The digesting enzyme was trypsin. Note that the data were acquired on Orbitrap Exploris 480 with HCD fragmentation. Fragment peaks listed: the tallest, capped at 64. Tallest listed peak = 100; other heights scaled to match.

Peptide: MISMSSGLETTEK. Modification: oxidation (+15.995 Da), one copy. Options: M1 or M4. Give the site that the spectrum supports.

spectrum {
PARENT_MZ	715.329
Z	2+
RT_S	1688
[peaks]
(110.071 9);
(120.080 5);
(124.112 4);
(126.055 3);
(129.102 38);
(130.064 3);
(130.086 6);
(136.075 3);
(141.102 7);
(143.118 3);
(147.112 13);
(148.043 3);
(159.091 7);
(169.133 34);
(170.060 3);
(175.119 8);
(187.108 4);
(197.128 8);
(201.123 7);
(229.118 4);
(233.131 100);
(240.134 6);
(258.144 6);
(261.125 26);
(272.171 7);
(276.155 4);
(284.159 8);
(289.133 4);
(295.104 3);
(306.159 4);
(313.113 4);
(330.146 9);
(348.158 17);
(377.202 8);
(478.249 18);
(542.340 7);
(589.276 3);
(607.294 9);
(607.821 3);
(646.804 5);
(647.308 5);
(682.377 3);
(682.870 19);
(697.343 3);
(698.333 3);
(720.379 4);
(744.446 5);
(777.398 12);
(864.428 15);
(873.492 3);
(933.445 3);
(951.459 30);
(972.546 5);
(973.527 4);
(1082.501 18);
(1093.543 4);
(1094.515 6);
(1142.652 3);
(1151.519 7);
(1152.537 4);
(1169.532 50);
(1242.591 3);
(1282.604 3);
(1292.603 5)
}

The location is M1: M[+15.9949]ISMSSGLETTEK. ion(s): b2 at 261.125, y10 at 1082.501 and y11 at 1169.532 | fits: M1 | does not fit: M4.

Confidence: secure, 99%
Fragment annotation: 147.112 y1 | 276.155 y2 | 377.202 y3 | 478.249 y4 | 607.294 y5 | 720.379 y6 | 777.398 y7 | 864.428 y8 | 951.459 y9 | 1082.501 y10 | 1169.532 y11 | 1282.604 y12 | 261.125 b2 | 348.158 b3 | 129.102 y1-18 | 130.086 y1-17 | 258.144 y2-18 | 589.276 y5-18 | 933.445 y9-18 | 1151.519 y11-18 | 197.128 b2-64 | 284.159 b3-64 | 330.146 b3-18 | 233.131 a2 | 201.123 int(IS)